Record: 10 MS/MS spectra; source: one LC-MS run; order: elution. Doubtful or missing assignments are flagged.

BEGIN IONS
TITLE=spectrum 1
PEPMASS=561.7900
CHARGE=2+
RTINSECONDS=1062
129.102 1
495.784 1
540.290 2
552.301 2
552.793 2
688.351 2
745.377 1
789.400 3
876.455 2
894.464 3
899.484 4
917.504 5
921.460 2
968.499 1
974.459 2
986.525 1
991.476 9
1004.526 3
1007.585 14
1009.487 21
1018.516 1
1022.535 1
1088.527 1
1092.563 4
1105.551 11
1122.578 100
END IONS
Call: SPNQRHRDL
Confidence: good, 90%
Elemental formula: C45H75N19O15
Backbone bonds with an ion: 3 of 8
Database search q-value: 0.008
Explained peaks: y4 = 540.290 | prec-H2O^2 = 552.793 | b7 = 876.455 | y7-NH3 = 921.460 | b8-NH3 = 974.459 | b8 = 991.476 | y8-NH3 = 1018.516 | prec = 1122.578

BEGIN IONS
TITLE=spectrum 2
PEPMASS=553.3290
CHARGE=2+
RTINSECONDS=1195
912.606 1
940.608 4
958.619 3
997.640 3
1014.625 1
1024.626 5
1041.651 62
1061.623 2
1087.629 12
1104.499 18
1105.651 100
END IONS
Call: RTRLKTLAM[Oxidation]
Confidence: speculative, 35%
Explained peaks: a8 = 912.606 | b8 = 940.608 | prec = 1105.651

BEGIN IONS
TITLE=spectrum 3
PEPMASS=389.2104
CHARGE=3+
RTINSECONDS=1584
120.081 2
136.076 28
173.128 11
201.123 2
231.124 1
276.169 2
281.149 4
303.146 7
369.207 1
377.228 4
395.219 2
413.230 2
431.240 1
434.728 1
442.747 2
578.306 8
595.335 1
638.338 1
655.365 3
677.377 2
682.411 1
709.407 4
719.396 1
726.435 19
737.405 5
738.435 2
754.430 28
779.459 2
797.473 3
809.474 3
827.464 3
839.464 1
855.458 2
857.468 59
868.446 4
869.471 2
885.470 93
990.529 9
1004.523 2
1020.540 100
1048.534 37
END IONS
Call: SPRRGTVMYV
Confidence: good, 90%
Elemental formula: C50H84N16O14S
Backbone bonds with an ion: 4 of 9
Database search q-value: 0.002
Explained peaks: Imm-Y = 136.076 | internal TV-CO = 173.128 | internal TV = 201.123 | y2 = 281.149 | b7-NH3^2 = 369.207 | b8-NH3^2 = 434.728 | b6-NH3 = 638.338 | b6 = 655.365 | a7 = 726.435 | b7-NH3 = 737.405 | b7 = 754.430 | b8-NH3 = 868.446 | b8 = 885.470 | a9 = 1020.540 | b9 = 1048.534

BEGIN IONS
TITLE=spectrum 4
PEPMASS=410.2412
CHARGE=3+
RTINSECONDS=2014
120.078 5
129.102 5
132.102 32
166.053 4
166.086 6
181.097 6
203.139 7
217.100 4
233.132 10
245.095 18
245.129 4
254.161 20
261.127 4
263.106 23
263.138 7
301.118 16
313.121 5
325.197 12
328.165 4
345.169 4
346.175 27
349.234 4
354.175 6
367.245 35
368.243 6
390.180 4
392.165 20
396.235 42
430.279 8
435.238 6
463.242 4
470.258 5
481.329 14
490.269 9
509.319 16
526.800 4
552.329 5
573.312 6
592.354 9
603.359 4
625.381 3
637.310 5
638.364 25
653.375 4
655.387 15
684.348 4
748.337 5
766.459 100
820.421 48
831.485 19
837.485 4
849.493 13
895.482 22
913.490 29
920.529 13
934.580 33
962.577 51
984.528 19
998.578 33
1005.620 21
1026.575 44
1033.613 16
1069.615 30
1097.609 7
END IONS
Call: RPAALEKM[Oxidation]IAL
Confidence: firm, 99%
Elemental formula: C54H97N15O15S
Backbone bonds with an ion: 9 of 10
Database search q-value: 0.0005
Explained peaks: y1 = 132.102 | y2 = 203.139 | b2 = 254.161 | b3 = 325.197 | a4 = 368.243 | b4 = 396.235 | b5 = 509.319 | b6 = 638.364 | b7 = 766.459 | b8-CH4SO = 849.493 | b8-H2O = 895.482 | b8 = 913.490 | b9-CH4SO = 962.577 | a9 = 998.578 | b9 = 1026.575 | b10-CH4SO = 1033.613 | a10 = 1069.615 | b10 = 1097.609

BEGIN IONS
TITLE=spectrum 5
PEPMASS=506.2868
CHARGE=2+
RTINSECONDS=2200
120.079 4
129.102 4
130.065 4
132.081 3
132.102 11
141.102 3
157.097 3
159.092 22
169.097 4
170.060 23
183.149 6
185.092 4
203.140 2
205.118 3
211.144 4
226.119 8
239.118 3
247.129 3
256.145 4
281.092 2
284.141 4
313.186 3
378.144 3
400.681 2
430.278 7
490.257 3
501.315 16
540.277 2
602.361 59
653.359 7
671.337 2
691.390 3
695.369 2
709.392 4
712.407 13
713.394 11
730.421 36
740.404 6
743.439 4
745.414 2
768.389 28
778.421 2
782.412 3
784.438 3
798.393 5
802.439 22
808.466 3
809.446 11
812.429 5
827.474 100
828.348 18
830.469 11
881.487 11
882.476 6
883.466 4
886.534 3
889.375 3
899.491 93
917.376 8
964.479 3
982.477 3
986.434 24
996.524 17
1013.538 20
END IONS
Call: no reliable match
Some peaks fit a peptide that may have been co-isolated: WPQTAGRVV [z=2] - b2 = 284.141 | y4 = 430.278 | y5 = 501.315 | y6 = 602.361 | y7 = 730.421 | y8 = 827.474

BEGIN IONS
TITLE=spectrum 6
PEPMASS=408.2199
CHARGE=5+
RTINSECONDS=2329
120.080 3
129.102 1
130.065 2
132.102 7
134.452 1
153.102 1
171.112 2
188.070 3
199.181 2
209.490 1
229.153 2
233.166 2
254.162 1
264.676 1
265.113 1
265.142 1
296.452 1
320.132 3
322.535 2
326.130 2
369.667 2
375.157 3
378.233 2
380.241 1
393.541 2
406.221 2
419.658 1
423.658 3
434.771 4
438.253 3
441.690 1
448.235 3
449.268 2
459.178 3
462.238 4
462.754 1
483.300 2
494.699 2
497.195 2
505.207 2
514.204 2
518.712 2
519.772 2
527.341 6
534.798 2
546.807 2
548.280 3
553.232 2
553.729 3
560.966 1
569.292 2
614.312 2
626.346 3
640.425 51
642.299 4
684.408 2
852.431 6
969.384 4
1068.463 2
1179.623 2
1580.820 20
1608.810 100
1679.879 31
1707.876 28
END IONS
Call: unidentified

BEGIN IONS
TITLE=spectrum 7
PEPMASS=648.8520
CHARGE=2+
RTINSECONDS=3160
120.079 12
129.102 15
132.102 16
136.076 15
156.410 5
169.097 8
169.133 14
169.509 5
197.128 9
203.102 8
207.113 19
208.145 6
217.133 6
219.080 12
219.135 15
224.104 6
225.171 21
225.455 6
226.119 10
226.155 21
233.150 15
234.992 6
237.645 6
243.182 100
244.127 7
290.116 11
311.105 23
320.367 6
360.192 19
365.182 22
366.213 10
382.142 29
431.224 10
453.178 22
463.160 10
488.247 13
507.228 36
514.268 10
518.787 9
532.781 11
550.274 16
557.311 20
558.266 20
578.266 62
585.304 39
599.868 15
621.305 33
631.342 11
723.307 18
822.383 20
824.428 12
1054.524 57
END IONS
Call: unassigned

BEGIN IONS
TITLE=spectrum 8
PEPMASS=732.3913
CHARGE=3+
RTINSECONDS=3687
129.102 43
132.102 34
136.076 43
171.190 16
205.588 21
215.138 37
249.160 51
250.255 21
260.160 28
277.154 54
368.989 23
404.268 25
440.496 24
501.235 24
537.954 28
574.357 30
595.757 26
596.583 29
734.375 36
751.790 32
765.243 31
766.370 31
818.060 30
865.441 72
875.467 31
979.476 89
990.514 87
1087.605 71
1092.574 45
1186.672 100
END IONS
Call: IPQPSNEVNLLDSKTIQGEL
Confidence: good, 90%
Elemental formula: C95H159N25O34
Backbone bonds with an ion: 7 of 19
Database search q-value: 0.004
Explained peaks: y1 = 132.102 | b7 = 766.370 | b8 = 865.441 | y8 = 875.467 | b9 = 979.476 | y9 = 990.514 | b10 = 1092.574

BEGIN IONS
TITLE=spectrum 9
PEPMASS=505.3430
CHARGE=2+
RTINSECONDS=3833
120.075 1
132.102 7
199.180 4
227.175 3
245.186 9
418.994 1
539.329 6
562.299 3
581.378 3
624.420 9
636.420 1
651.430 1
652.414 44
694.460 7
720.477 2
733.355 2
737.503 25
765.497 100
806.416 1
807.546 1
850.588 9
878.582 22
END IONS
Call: APRTLLLLL
Confidence: good, 85%
Also possible: RPALTLLLL (speculative, 10%)
Elemental formula: C48H88N12O11
Backbone bonds with an ion: 4 of 8
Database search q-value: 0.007
Explained peaks under the best match: y1 = 132.102 | y2-H2O = 227.175 | y2 = 245.186 | b5 = 539.329 | internal PRTLL = 581.378 | a6 = 624.420 | b6 = 652.414 | internal PRTLLL = 694.460 | a7 = 737.503 | b7 = 765.497 | a8 = 850.588 | b8 = 878.582

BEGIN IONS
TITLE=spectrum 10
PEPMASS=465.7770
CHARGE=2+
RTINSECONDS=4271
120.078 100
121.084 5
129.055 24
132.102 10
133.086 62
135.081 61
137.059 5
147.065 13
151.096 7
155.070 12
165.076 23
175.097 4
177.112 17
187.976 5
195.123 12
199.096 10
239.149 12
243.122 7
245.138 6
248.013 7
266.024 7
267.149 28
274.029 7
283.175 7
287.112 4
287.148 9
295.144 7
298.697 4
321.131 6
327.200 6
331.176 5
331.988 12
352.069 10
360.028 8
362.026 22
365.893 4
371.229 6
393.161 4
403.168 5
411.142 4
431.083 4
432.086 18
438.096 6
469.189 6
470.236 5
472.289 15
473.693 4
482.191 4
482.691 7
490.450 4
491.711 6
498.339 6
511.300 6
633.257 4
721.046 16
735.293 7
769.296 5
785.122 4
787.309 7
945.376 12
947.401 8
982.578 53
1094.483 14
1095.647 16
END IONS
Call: no reliable match

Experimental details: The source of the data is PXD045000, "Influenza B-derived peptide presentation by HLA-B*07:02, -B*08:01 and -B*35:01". Sample species: Homo sapiens. The study identifies influenza B virus peptides presented by HLA-B*07:02, -B*08:01 and -B*35:01, using C1R B-lymphoblastoid cells transfected with each allele, infected with influenza B or left uninfected, and profiling HLA class I immunopeptidomes. This deposit holds the uninfected C1R.B*07:02 and C1R.B*35:01 samples, each split into 9 peptide fraction pools. Sample conditions: strain: C1R.B*07:02; material: B-lymphoblastoid cells; genotype: transfected with HLA-B*07:02; treatment: uninfected; extract: HLA class I peptides immunopurified with W6/32 antibody; fraction: pool 5. The peptides were measured without protease digestion. Acquisition instrument: Q Exactive.